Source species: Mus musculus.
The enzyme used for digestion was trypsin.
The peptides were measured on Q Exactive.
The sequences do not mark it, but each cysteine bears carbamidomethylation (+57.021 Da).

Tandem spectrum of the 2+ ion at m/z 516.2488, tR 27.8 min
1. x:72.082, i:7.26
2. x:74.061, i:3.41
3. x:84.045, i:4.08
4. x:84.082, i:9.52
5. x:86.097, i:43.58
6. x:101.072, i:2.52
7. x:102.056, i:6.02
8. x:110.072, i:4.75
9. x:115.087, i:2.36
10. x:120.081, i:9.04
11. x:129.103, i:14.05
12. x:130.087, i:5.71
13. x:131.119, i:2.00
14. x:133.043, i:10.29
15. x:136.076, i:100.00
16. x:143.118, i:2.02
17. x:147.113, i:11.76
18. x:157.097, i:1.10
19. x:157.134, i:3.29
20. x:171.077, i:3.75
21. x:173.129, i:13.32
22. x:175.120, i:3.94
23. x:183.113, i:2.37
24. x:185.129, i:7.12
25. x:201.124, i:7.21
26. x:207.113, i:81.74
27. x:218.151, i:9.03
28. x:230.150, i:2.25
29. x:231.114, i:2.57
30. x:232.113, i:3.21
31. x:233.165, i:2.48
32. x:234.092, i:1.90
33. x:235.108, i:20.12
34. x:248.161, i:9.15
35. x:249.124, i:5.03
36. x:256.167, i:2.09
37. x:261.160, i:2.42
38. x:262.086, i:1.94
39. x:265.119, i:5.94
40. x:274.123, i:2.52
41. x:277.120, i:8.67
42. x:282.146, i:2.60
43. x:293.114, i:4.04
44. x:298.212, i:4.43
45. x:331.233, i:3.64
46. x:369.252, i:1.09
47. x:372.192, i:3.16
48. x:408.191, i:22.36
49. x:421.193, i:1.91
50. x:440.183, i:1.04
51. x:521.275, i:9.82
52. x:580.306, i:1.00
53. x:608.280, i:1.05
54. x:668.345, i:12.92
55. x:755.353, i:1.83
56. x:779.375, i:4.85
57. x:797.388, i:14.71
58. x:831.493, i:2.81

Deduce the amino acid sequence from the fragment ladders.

The 2+ precursor ion, m/z 516.2488, has neutral mass 1030.483 Da.

Starting from water plus a proton (19.018), the y series reads from the C-terminus:
y1 147.113: +128.095 = K
y2 248.161: +101.048 = T
y3 408.191: +160.030 = C(+57.02)
y4 521.275: +113.084 = L/I
y5 668.345: +147.070 = F
y6 797.388: +129.043 = E
Difference between MH+ and the last y ion: 234.10 = a mass that would fit A + Y, or F + S, or H + P

Result: (234.10 Da)EFLCTK, incomplete where a mass is shown. Each L may be isoleucine.

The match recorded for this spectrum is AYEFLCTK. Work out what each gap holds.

234.10 Da is AY, whose residues add up to 234.100.
Peptide mass: 1030.479 Da (calculated).

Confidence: 0.99
Fragment matches:
imm. T 74.06
imm. E-H2O 84.05
imm. K-NH3 84.08
imm. L/I 86.10
imm. E 102.06
imm. F 120.08
y1-H2O 129.10
y1-NH3 130.09
imm. C(cam) 133.04
imm. Y 136.08
y1 147.11
a2 207.11
y2-H2O 230.15
int. FL-CO 233.17
int. CT-CO 234.09
b2 235.11
y2 248.16
int. EF-CO 249.12
int. FL 261.16
int. CT 262.09
int. YE-CO 265.12
int. LC 274.12
int. EF 277.12
int. YE 293.11
y3 408.19
int. FLC 421.19
int. YEF 440.18
y4 521.28
y5 668.35
y6-H2O 779.38
y6 797.39